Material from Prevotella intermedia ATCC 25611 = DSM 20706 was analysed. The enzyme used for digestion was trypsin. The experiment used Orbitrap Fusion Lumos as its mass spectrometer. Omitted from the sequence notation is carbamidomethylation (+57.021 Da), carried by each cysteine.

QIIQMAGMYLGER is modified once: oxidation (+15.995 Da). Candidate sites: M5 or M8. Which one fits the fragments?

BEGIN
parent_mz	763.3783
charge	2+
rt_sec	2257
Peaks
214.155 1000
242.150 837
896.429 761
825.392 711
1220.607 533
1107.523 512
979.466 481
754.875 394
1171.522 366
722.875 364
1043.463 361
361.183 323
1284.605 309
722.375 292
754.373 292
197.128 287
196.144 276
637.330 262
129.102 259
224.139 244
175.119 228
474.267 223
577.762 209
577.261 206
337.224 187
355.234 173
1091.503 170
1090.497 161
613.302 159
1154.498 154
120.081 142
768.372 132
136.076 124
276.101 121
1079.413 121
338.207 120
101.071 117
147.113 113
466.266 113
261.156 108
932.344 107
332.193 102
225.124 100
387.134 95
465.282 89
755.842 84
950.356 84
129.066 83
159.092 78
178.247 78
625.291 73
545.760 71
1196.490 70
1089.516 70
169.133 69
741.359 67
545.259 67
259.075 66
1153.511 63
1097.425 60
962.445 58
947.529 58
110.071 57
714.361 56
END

On the basis of y6 at 768.372, y7 at 825.392 and y8 at 896.429, the site that fits is M5, not M8. It is on M5, making the peptide QIIQM(ox)AGMYLGER.

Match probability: 99%
Fragment annotation: 175.119 is y1, 361.183 is y3, 474.267 is y4, 637.330 is y5, 768.372 is y6, 825.392 is y7, 896.429 is y8, 1043.463 is y9, 1171.522 is y10, 1284.605 is y11, 242.150 is b2, 355.234 is b3, 979.466 is y9-CH4SO, 1107.523 is y10-CH4SO, 1153.511 is y10-H2O, 1154.498 is y10-NH3, 577.261 is y10-H2O++, 1220.607 is y11-CH4SO, 224.139 is b2-H2O, 225.124 is b2-NH3, 337.224 is b3-H2O, 338.207 is b3-NH3, 465.282 is b4-H2O, 466.266 is b4-NH3, 613.302 is b5-NH3, 741.359 is b7-NH3, 101.071 is a1, 214.155 is a2, 754.373 is prec-H2O++, 129.066 is int AG, 276.101 is int QM(ox), 136.076 is imm(Y), 577.762 is y10-H2O++ M+1, 754.875 is prec-H2O++ M+1